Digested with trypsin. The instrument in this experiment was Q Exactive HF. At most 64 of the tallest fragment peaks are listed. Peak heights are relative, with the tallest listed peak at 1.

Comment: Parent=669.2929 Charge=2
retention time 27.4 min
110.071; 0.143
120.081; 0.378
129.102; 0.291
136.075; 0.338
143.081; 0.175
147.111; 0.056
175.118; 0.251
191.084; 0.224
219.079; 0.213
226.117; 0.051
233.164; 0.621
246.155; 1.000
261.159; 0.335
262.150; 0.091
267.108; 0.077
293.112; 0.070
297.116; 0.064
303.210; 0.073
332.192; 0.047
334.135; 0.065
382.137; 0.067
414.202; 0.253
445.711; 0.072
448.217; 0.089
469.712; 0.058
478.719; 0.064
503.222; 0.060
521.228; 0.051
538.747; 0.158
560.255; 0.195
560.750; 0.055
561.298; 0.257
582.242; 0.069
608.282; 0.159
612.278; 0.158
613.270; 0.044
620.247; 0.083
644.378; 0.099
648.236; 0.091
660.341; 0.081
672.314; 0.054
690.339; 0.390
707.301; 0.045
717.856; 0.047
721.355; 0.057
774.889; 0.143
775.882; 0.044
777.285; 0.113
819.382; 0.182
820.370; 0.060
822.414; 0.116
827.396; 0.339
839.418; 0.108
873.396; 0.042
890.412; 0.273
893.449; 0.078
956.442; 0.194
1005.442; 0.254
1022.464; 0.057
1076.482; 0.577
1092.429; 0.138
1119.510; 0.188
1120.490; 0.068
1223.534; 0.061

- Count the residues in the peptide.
  It has 11 residues.

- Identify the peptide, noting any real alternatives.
  SMYEHELSDAR 99%

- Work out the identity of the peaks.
  110.071  immonium H
136.075  immonium Y
175.118  y1+
191.084  a2+
219.079  b2+
246.155  y2+
267.108  internal-EH
293.112  internal-YE
414.202  y7++
448.217  y4+
478.719  y8++
560.255  y9++
561.298  y5+
582.242  b10++
620.247  a5+
648.236  b5+
690.339  y6+
777.285  b6+
827.396  y7+
956.442  y8+
1092.429  b9+
1119.510  y9+

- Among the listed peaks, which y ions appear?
  y1, y2, y4, y5, y6, y7, y8 and y9.

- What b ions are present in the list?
  b2, b5, b6, b9 and b10.